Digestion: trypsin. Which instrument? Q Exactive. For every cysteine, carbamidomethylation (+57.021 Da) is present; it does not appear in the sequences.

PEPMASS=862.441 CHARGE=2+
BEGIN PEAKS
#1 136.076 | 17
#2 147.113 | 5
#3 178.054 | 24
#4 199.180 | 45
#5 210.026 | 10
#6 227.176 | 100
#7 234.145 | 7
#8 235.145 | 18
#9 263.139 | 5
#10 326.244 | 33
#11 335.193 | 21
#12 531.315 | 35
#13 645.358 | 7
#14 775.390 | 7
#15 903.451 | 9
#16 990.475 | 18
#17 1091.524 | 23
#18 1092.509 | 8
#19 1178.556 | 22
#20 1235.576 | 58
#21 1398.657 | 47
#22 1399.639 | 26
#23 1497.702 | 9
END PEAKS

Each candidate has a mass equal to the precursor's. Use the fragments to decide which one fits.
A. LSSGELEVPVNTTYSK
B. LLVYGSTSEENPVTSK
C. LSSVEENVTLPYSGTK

Answer B: LLVYGSTSEENPVTSK. How many b and y ions match? 2 for A, 13 for B and 1 for C.

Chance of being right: 99%
Peak labels:
136.076	imm. Y
147.113	y1
199.180	a2
227.176	b2
234.145	y2
235.145	internal VY-28
263.139	internal VY
326.244	b3
335.193	y3
531.315	y5
645.358	y6
903.451	y8
990.475	y9
1091.524	y10
1178.556	y11
1235.576	y12
1497.702	y14